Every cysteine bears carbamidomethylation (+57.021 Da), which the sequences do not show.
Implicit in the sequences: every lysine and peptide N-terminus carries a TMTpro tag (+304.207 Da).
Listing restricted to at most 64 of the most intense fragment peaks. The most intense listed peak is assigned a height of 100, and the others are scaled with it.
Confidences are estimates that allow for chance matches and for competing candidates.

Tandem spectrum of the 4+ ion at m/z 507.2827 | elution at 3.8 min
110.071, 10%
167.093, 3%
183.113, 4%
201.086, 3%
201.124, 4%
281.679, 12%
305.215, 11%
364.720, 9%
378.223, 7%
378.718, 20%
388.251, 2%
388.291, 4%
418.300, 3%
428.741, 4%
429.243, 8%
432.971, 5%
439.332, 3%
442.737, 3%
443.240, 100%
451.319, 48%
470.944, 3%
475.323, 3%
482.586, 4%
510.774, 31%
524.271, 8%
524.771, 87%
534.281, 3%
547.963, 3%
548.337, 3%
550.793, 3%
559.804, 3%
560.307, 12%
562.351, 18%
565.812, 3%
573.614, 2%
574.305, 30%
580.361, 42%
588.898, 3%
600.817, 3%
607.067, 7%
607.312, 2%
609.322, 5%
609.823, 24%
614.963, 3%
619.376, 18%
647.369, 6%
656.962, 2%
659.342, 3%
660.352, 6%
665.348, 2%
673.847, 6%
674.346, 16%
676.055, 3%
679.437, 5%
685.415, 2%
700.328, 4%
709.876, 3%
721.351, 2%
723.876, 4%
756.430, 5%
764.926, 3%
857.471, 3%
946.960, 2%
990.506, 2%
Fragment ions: {"b6++": 443.240, "b7++": 524.771, "y1+": 451.319, "y2+": 580.361, "b8++": 574.305, "b9++": 609.823, "b5++": 378.718, "b4+": 619.376, "b3+": 562.351, "b10++": 674.346, "y2-H2O++": 281.679, "tag ion": 305.215, "immonium H": 110.071, "b5+": 756.430, "b11++": 723.876, "internal-AE": 201.086, "b9-H2O++": 600.817}
Assignment: SAVGHEYVAEVEK
Conf.: confident
Other candidates: none close
PTMs: only the fixed ones | Elemental formula: C78[13C]14H146N18[15N]4O28 | Calculated mass: 2025.1028 Da | Mass error: -0.5 ppm | Bonds covered: 10 of 12 | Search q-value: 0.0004 | Measured neutral mass: 2025.102 Da | Stretches of unproven order: S1-V3

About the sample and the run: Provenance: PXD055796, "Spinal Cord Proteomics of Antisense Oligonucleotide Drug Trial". In terms of species, the sample is from Homo sapiens. The proteins were cleaved with trypsin. Instrument: Orbitrap Astral; fragmentation: HCD.